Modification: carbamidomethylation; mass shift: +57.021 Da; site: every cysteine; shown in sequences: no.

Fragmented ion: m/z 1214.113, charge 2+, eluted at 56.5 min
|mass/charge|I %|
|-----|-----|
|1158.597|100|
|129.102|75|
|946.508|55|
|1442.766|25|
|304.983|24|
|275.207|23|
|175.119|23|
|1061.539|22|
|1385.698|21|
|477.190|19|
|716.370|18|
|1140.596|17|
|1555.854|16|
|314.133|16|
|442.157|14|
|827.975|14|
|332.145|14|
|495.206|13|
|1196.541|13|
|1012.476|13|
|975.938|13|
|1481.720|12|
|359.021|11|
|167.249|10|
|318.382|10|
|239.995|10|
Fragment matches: 275.207: y_2 +KK; 946.508: y_8; 1061.539: y_9 +N[+0.9840]; 1158.597: y_10 +P; 1442.766: y_13 +GVK; 1555.854: y_14 +L; 827.975: y_15^2 +V; 332.145: b_3 +ETT; 495.206: b_4 +Y; 1481.720: b_13; 129.102: y_1-H2O; 1140.596: y_10-H2O; 314.133: b_3-H2O; 477.190: b_4-H2O; 442.157: YYD internal
Peptide candidates:
1) ETTYYDVLGVKPN[+0.9840]ATQEELKK	85%
2) other	15%
Modified residues: deamidation on N13
Formula: C108H171N25O38
Calculated mass: 2426.2217 Da
Measured neutral mass: 2426.211 Da

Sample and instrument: organism=Mus musculus. The proteins had been digested by trypsin. Fragmentation by HCD; spectra measured on Q Exactive HF.